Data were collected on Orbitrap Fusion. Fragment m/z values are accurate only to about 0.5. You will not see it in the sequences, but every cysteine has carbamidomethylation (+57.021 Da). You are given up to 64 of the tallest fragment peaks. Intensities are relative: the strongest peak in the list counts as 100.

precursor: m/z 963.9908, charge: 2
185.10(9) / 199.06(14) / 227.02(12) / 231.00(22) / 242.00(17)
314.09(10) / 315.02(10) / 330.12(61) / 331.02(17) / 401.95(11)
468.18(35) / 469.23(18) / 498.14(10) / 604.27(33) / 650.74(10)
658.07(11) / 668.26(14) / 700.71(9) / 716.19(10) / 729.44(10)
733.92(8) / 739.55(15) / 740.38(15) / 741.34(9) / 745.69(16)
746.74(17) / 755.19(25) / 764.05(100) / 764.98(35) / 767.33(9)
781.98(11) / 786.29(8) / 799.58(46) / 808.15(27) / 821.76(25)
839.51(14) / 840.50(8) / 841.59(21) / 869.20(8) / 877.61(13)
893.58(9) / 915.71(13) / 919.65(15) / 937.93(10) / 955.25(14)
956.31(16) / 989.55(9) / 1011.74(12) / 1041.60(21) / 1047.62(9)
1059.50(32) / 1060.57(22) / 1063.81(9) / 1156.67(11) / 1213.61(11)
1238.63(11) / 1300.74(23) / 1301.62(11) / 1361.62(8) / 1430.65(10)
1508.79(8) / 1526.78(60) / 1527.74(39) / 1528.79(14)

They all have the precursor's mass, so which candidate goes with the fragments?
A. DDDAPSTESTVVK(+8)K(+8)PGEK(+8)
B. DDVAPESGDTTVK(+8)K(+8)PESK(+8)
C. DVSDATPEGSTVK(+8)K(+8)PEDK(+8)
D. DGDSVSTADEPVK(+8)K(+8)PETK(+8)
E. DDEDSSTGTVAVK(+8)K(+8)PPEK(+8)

Option B: DDVAPESGDTTVK(+8)K(+8)PESK(+8). Per candidate, the matched b and y ions number 2 for A, 16 for B, 4 for C, 1 for D and 1 for E.

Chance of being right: 0.99
Fragment annotation:
* 231.00 = b2
* 242.00 = y2
* 330.12 = b3
* 468.18 = y4
* 498.14 = b5
* 604.27 = y5
* 650.74 = y12++
* 740.38 = y6
* 741.34 = y6 M+1
* 764.05 = y14++
* 799.58 = y15++
* 839.51 = y7
* 840.50 = y7 M+1
* 1041.60 = y9
* 1156.67 = y10
* 1213.61 = y11
* 1300.74 = y12
* 1301.62 = y12 M+1
* 1508.79 = y14-H2O
* 1526.78 = y14
* 1527.74 = y14 M+1